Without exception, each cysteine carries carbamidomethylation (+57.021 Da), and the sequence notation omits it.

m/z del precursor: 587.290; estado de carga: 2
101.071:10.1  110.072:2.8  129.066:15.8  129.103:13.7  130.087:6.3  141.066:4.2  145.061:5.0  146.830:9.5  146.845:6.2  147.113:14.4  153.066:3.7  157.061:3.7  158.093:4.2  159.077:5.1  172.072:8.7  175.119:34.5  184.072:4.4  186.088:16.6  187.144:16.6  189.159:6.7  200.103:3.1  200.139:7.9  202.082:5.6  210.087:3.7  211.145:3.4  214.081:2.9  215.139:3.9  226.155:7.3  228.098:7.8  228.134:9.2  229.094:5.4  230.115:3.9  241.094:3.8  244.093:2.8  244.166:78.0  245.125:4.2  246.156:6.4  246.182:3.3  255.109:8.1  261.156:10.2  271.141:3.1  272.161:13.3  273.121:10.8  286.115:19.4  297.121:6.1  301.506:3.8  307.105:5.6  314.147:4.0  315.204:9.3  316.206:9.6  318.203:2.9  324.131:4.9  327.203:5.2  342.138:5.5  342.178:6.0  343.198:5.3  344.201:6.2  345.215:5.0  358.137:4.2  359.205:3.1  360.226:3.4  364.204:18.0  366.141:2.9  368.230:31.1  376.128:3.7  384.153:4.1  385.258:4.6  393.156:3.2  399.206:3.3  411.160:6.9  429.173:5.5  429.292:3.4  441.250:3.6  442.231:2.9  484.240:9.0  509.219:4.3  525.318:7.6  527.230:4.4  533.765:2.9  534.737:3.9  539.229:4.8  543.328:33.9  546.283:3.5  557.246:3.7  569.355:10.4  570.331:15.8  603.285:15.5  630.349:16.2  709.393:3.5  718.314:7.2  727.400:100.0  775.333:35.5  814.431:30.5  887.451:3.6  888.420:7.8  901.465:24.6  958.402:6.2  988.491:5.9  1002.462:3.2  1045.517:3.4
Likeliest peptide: AGGSSSPPSTTPK
Confidence: 0.99
Modified residues: none | Calculated monoisotopic mass: 1172.5673 Da | Cleavages seen: 9 of 12 | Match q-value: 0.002 | Protein: Paxillin (PXN, P49024) | Taxon: Gallus gallus | Order taken from the database: A1-G2, P8-T10
Fragment ions: y1 at 147.113 | y2 at 244.166 | y3 at 345.215 | y6 at 630.349 | y7 at 727.400 | y7++ at 364.204 | y8 at 814.431 | y9 at 901.465 | y10 at 988.491 | y11 at 1045.517 | b2 at 129.066 | b3 at 186.088 | b4 at 273.121 | y1-H2O at 129.103 | y1-NH3 at 130.087 | y2-H2O at 226.155 | y3-H2O at 327.203 | y7-H2O at 709.393 | y8-NH3++ at 399.206 | y9-H2O++ at 442.231 | b4-H2O at 255.109 | b5-H2O at 342.138 | b6-H2O at 429.173 | a2 at 101.071 | a3 at 158.093 | a4 at 245.125 | internal-GS at 145.061 | internal-GGS-H2O at 184.072 | internal-GGS at 202.082 | internal-PPSTT at 484.240

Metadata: The sample: organism: Gallus gallus; fraction: high-pH fraction 7. The peptides come from proteins digested with trypsin. Instrument: Q Exactive, HCD.